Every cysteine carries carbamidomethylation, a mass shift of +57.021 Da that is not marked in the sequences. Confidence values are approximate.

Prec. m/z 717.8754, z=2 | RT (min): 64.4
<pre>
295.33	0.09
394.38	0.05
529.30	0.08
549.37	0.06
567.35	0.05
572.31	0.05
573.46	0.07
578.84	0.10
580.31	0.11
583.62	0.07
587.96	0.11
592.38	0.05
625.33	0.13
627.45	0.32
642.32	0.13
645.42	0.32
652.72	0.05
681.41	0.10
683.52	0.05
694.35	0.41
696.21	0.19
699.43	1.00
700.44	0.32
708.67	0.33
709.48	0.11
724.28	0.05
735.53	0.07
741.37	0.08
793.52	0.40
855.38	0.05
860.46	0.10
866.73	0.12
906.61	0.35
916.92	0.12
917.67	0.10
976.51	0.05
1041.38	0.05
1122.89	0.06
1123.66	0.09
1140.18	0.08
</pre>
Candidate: ANDDIIVNWVNR(+6)
Conf.: 99%
Molecular formula: C56[13C]6H97N19O20 | Precursor error: +0.3 ppm | Matched intensity: 39% | Bonds covered: 6 of 11 | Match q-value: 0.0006 | Source protein: Plastin-3 (Pls3, Q99K51) | Location: 519-530 | Measured neutral mass: 1433.736 Da
Assigned peaks:
<pre>
295.33	0.09 y2
394.38	0.05 y3
529.30	0.08 b5
549.37	0.06 ?
567.35	0.05 ?
572.31	0.05 ?
573.46	0.07 ?
578.84	0.10 ?
580.31	0.11 y4
583.62	0.07 ?
587.96	0.11 ?
592.38	0.05 ?
625.33	0.13 b6-NH3 or y10(2+)
627.45	0.32 ?
642.32	0.13 b6
645.42	0.32 ?
652.72	0.05 ?
681.41	0.10 ?
683.52	0.05 ?
694.35	0.41 y5
696.21	0.19 ?
699.43	1.00 ?
700.44	0.32 ?
708.67	0.33 precursor-H2O(2+)
709.48	0.11 ?
724.28	0.05 b7-NH3
735.53	0.07 ?
741.37	0.08 b7
793.52	0.40 y6
855.38	0.05 b8
860.46	0.10 ?
866.73	0.12 ?
906.61	0.35 y7
916.92	0.12 ?
917.67	0.10 ?
976.51	0.05 ?
1041.38	0.05 b9
1122.89	0.06 ?
1123.66	0.09 b10-NH3
1140.18	0.08 ?
</pre>

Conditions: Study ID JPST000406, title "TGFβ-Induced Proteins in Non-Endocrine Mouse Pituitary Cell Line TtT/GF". Source species: Mus musculus. Recorded for this sample: strain: TtT/GF; material: cultured cells; silac mix: vehicle (light) and SB431542 TGFβ receptor I inhibitor (heavy); fraction: fraction 2. The digesting enzyme was trypsin. The instrument was LTQ Orbitrap. Fragment m/z values are accurate only to about 0.5.